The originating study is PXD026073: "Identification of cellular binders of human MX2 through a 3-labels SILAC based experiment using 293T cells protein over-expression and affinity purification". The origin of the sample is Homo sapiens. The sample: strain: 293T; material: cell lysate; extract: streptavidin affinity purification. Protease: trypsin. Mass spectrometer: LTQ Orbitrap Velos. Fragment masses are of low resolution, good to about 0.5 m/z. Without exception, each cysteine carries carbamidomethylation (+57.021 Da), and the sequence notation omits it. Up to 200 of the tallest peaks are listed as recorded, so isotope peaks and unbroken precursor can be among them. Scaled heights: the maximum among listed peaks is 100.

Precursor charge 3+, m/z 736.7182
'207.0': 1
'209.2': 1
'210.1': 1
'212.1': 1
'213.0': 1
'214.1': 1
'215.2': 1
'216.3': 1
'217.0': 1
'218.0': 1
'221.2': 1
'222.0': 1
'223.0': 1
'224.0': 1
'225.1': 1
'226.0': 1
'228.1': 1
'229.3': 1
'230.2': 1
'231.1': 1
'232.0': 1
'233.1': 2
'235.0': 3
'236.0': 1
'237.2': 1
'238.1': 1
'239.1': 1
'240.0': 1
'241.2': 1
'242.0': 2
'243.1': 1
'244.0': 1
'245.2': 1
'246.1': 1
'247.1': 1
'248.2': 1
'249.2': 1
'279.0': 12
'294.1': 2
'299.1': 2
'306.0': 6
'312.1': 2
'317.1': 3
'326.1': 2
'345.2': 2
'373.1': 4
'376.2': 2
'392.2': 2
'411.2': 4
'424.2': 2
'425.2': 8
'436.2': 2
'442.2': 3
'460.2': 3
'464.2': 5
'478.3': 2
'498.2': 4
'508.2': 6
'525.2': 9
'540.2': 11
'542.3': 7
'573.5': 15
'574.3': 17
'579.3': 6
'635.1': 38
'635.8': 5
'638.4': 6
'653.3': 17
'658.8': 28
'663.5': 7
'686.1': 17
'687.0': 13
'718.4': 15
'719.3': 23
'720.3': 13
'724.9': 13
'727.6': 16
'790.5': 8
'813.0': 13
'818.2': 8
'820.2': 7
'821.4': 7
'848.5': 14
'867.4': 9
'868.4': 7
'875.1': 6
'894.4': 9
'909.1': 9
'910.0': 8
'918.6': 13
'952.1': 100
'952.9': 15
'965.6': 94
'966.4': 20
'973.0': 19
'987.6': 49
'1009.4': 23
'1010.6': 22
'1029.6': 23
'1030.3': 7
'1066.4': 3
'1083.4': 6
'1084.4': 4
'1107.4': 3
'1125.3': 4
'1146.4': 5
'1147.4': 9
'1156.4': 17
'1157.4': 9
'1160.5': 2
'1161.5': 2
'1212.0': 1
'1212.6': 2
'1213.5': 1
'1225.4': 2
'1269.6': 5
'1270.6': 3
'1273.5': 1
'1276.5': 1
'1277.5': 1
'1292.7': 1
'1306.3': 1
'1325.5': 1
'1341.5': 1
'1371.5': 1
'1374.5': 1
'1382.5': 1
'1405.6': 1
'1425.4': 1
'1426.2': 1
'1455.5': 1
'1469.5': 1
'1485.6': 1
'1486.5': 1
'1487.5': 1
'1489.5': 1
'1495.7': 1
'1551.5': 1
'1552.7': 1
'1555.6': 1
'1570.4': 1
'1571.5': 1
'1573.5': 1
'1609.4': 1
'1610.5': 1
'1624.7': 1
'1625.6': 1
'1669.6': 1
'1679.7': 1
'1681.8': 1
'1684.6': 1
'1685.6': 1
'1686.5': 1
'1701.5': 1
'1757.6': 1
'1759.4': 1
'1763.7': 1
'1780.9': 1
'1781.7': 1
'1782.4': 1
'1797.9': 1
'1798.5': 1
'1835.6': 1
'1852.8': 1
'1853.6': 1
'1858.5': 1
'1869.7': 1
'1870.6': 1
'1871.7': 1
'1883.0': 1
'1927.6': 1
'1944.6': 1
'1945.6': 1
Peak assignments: 411.2 [y3], 525.2 [y4], 638.4 [y5], 867.4 [y7], 1083.4 [y9], 542.3 [y9^2], 663.5 [y11^2], 875.1 [y14^2], 918.6 [y15^2], 373.1 [b4], 460.2 [b5], 573.5 [b6], 1212.6 [b11], 973.0 [b17^2], 1029.6 [b18^2], 508.2 [y4-17], 719.3 [b13-18^2], 1084.4 [y9 13C], 1213.5 [b11 13C]
Likeliest peptide: STAISLFYELSENDLNFIK[Label:2H(4)] (secure)
Monoisotopic mass: 2207.1300 Da | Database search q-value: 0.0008 | From protein: Elongation factor 2 (EEF2, P13639) | Location: 72-90 | Taxon: Homo sapiens | Observed mass: 2207.133 Da | Order taken from the database: S1-I4, F7-Y8, E9-L10, N13-D14